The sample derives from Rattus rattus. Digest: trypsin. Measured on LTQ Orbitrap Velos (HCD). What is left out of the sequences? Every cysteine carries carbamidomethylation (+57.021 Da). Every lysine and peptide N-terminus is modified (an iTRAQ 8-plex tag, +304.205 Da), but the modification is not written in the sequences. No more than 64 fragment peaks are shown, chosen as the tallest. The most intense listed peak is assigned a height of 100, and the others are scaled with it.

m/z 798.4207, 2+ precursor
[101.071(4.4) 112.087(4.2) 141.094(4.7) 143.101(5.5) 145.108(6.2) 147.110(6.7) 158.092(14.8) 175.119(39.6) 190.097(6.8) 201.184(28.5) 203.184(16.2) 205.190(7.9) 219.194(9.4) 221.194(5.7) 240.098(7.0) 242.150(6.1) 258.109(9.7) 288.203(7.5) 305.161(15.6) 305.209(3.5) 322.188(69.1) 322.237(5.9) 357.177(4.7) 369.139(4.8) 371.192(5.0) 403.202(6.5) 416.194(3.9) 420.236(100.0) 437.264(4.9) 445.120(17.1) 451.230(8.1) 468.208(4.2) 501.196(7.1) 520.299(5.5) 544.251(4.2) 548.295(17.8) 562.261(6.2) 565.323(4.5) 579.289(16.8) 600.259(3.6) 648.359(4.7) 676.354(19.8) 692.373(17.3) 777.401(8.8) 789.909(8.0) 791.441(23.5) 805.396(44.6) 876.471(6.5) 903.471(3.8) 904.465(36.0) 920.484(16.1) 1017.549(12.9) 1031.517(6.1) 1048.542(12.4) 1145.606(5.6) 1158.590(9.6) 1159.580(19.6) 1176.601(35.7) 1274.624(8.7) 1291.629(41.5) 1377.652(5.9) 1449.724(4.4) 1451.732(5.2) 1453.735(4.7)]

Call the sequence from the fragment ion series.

The precursor ion (m/z 798.4207, charge 2+) has a neutral mass of 1594.827 Da.

With water plus a proton (19.018) as the starting point, the y ladder from the C-terminus reads:
y1 175.119: +156.101 = R
y2 322.188: +147.069 = F
y3 451.230: +129.042 = E
y4 579.289: +128.059 = Q
y5 692.373: +113.084 = L/I
y6 791.441: +99.068 = V
y7 920.484: +129.043 = E
y8 1048.542: +128.058 = Q
y9 1176.601: +128.059 = Q
Final y -> MH+: 419.23 = D with the terminal +304.21

b ions in order from the N-terminus, measured from a proton (1.007):
b1 420.236: +419.229 = D with the terminal +304.21
b2 548.295: +128.059 = Q
b3 676.354: +128.059 = Q
b4 805.396: +129.042 = E
b5 904.465: +99.069 = V
b6 1017.549: +113.084 = L/I
b7 1145.606: +128.057 = Q
Difference between MH+ less water and the last b ion: 432.22 = a gap of unknown composition

Match: DQQEVIQEFR, calculated mass 1594.826 Da. The ladders do not distinguish L from I.

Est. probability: 0.99
Fragment annotation: Imm-Q = 101.071 | Imm-R-NH3 = 112.087 | y1-NH3 = 158.092 | y1 = 175.119 | internal QE-H2O = 240.098 | internal IQ = 242.150 | internal QE = 258.109 | y2-NH3 = 305.161 | intact tag = 305.209 | y2 = 322.188 | internal QEV = 357.177 | internal IQE = 371.192 | b1 = 420.236 | y3 = 451.230 | a2 = 520.299 | b2 = 548.295 | y4-NH3 = 562.261 | y4 = 579.289 | a3 = 648.359 | b3 = 676.354 | y5 = 692.373 | a4 = 777.401 | p-NH3++ = 789.909 | y6 = 791.441 | b4 = 805.396 | a5 = 876.471 | b5 = 904.465 | y7 = 920.484 | b6 = 1017.549 | y8-NH3 = 1031.517 | y8 = 1048.542 | b7 = 1145.606 | y9-H2O = 1158.590 | y9-NH3 = 1159.580 | y9 = 1176.601